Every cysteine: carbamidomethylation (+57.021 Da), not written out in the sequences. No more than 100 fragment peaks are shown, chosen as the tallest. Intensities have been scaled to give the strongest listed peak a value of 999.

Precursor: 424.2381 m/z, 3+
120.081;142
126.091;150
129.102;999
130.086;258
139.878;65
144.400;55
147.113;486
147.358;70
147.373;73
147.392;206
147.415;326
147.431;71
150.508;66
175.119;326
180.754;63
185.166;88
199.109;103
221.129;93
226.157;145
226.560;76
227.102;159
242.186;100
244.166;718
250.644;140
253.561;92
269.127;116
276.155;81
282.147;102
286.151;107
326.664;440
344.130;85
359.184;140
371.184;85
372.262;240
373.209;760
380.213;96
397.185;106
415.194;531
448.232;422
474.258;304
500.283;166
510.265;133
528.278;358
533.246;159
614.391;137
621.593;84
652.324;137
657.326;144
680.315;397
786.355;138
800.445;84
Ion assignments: 147.113 y1; 244.166 y2; 372.262 y3; 614.391 y5; 286.151 b2; 415.194 b3; 528.278 b4; 657.326 b5; 786.355 b6; 129.102 y1-H2O; 130.086 y1-NH3; 226.157 y2-H2O; 269.127 b2-NH3; 397.185 b3-H2O; 510.265 b4-H2O; 500.283 a4
Match: ERELEELKPK
Reliability: 99%
Chemical formula: C55H95N15O19; Theoretical neutral mass: 1269.6929 Da; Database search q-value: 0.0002

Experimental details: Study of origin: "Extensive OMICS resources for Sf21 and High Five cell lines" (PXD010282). The study covers Spodoptera frugiperda and Trichoplusia ni. The sample: strain: High Five; material: cells; extract: tryptic peptides, high pH reversed-phase prefractionated; method: MaxQuant Andromeda peak list, HCD FTMS. The digestion used trypsin. Where isotope peaks gave a fragment's charge, it was converted to its singly charged m/z.